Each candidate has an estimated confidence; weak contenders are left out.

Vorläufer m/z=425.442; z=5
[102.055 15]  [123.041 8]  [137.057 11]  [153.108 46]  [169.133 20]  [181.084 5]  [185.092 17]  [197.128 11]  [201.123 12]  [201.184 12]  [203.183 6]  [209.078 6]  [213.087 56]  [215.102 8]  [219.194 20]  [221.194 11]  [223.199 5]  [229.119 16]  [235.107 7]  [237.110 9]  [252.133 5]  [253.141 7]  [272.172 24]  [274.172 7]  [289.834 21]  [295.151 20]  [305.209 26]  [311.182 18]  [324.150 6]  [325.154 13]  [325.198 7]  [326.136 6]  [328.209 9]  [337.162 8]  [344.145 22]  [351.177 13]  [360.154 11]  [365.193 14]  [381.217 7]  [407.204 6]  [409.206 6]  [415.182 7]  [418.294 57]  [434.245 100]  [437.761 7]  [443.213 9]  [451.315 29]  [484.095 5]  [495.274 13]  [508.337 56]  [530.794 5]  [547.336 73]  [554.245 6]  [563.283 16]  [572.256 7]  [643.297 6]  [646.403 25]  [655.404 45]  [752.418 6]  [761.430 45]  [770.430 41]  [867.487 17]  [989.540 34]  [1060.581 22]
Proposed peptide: [+304.2054]-IEVDLDAPVPDFGK[+304.2054] [confident]
Mods: an iTRAQ 8-plex tag on the N-terminus and an iTRAQ 8-plex tag on K14 | Calculated mass: 2122.1771 Da | Intensity explained: 67% | Bond coverage: 11 of 13 | Species: Phaeodactylum tricornutum | Observed mass: 2122.174 Da
Fragment assignments: 102.055 (immonium E) | 169.133 (int PV-CO) | 185.092 (int PD-CO) | 197.128 (int PV) | 201.123 (int EV-CO) | 213.087 (int PD) | 215.102 (int VD) | 229.119 (int EV) | 305.209 (cleaved tag) | 328.209 (y3^2) | 344.145 (int EVD) | 360.154 (int PDF) | 409.206 (int PVPD) | 415.182 (int DLDA) | 418.294 (b1) | 434.245 (y5^2) | 443.213 (int VDLD) | 451.315 (y1) | 508.337 (y2) | 547.336 (b2) | 646.403 (b3) | 655.404 (y3) | 752.418 (y4-H2O) | 761.430 (b4) | 770.430 (y4) | 867.487 (y5) | 989.540 (b6) | 1060.581 (b7)

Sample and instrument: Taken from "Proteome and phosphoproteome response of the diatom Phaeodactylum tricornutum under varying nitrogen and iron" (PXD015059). The biological material was derived from Phaeodactylum tricornutum. Sample details: material: cells. For digestion, trypsin was used. Which instrument? LTQ Orbitrap Velos.